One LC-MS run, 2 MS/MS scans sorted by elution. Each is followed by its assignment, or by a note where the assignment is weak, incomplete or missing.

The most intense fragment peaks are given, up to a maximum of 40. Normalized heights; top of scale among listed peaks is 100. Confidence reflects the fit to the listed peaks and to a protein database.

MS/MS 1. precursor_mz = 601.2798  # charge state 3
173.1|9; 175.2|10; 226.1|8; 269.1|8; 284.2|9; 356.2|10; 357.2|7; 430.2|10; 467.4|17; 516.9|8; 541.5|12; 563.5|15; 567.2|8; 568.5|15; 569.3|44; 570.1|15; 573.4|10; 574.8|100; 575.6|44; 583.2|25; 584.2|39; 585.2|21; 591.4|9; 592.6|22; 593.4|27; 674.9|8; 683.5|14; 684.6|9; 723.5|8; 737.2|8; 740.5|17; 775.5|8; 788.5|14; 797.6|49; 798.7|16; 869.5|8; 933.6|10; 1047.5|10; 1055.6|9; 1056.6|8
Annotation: no assignments
Likeliest peptide: not identified

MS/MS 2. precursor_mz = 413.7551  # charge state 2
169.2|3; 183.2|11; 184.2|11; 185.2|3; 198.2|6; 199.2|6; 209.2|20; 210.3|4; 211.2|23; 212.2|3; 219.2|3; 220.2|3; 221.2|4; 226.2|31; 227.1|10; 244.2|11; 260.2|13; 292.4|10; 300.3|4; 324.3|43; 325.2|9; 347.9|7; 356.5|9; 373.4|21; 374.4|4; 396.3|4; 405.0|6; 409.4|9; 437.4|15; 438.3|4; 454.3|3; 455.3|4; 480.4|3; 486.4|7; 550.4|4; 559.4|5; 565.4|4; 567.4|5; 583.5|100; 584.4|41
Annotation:
244.2 y2
373.4 y3
486.4 y4
583.5 b5
209.2 b2-H2O
324.3 b3-NH3
437.4 b4-NH3
565.4 b5-H2O
199.2 a2
374.4 y3 iso1
438.3 b4-NH3 iso1
584.4 b5 iso1
Likeliest peptide: LLNIEPK [about even]

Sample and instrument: An anaerobic enrichment culture dominated by Acetobacterium wieringae (with a minor Comamonas sp.) was grown on H2/bicarbonate with or without isoprene to find proteins involved in isoprene reduction to methylbutene. Label-free comparative metaproteomics of replicate cultures from both conditions was combined with metagenome-assembled genomes. Pooled cell aggregates bead-beaten, 30 kDa filter washed, FASP with DTT/iodoacetamide and trypsin; nanoLC C18 30 min gradient, Orbitrap Fusion Lumos positive ESI data-dependent acquisition, label-free. The sample: organism: enrichment culture (Acetobacterium wieringae and Comamonas sp.); material: cells; medium: H2/bicarbonate minimal medium; treatment: no isoprene; time: 10 days. Protein digestion was performed with trypsin. Mass spectrometer: Orbitrap Fusion Lumos. Fragmentation method: HCD. Expect fragment mass errors of up to 0.5 m/z.